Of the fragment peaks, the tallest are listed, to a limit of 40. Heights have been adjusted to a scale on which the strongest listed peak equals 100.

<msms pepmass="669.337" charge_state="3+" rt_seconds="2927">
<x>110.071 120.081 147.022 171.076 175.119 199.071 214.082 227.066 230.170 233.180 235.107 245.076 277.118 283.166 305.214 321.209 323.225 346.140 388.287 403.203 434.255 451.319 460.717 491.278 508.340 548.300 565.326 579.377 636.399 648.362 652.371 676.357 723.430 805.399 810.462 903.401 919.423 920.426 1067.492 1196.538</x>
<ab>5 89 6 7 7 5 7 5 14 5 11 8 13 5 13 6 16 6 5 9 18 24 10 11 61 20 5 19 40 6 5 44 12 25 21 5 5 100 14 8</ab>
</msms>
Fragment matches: y1+ +K(tmtpro) (451.319), y2+ +G (508.340), y3+ +A (579.377), y4+ +G (636.399), y5+ +S (723.430), y6+ +S (810.462), b1+ +(tmtpro)-E (434.255), b2+ +G (491.278), b3+ +G (548.300), b4+ +Q (676.357), b5+ +E (805.399), b6+ +D (920.426), b7+ +F (1067.492), b8+ +E (1196.538), b6-NH3+ (903.401), a4+ (648.362), ED-H2O internal (227.066), ED internal (245.076), FE internal (277.118), imm F (120.081), cleaved tag (305.214)
Proposed peptide: (tmtpro)-EGGQEDFESSGAGK(tmtpro), probability 99%
Modifications: a TMTpro tag on the N-terminus and a TMTpro tag on K14; Calculated monoisotopic mass: 2004.9886 Da; Intensity explained: 80%; Bond coverage: 13 of 13; From protein: Keratin, type I cytoskeletal 9 (KRT9, P35527); Protein positions: 459-472; Termini: one end was not made by the enzyme; Order taken from the database: none

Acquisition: Sample species: Homo sapiens. Digestion: trypsin. These are HCD spectra acquired on Orbitrap Exploris 480.